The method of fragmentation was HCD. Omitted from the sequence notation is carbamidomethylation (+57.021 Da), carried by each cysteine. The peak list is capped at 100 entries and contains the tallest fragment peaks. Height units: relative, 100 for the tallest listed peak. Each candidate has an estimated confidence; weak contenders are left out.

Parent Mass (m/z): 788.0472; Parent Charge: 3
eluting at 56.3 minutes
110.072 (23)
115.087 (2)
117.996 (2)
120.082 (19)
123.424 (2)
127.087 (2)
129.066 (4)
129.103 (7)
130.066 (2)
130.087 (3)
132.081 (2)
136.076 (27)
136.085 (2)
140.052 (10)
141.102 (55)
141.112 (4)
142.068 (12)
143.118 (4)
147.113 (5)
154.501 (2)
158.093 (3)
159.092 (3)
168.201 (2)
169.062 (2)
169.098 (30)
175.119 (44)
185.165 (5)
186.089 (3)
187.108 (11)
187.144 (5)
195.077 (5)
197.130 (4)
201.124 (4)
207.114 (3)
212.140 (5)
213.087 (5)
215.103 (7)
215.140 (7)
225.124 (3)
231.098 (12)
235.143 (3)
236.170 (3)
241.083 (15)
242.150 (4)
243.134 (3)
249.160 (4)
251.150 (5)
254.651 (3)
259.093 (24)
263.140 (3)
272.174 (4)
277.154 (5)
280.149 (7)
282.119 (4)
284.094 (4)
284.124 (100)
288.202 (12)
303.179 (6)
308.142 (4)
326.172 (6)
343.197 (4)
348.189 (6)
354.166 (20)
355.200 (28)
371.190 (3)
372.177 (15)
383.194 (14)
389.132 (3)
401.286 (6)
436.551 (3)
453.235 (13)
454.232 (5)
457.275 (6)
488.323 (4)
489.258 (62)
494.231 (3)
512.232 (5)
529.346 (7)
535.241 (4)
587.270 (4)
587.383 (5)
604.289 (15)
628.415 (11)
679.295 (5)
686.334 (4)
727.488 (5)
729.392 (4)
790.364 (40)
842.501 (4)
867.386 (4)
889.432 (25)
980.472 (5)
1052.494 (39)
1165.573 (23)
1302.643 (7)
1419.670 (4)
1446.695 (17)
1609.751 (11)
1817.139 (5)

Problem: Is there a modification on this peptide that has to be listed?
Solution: None.

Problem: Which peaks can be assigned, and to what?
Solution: 175.119 is y1; 303.179 is y2; 489.258 is y3; 604.289 is y4; 790.364 is y5; 889.432 is y6; 1052.494 is y7; 1165.573 is y8; 1302.643 is y9; 1446.695 is y11; 1609.751 is y12; 169.098 is b2; 284.124 is b3; 383.194 is b4; 512.232 is b5; 158.093 is y1-NH3; 686.334 is y10-H2O 2+; 494.231 is b5-H2O; 141.102 is a2; 355.200 is a4; 129.066 is internal AG; 187.108 is internal DV-CO; 215.103 is internal DV; 235.143 is internal YV-CO; 242.150 is internal AGL; 249.160 is internal LY-CO; 251.150 is internal HL; 263.140 is internal YV; 277.154 is internal LY; 282.119 is internal GSH; 371.190 is internal EAGL; 110.072 is H immonium; 136.076 is Y immonium; 159.092 is W immonium

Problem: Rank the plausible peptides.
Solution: PADVEAGLYGSHLYVWDWQR
Est. probability: 99%

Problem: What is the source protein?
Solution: Methanethiol oxidase (SELENBP1, Q13228), residues 216 to 235.

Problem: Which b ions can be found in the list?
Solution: b2, b3, b4 and b5.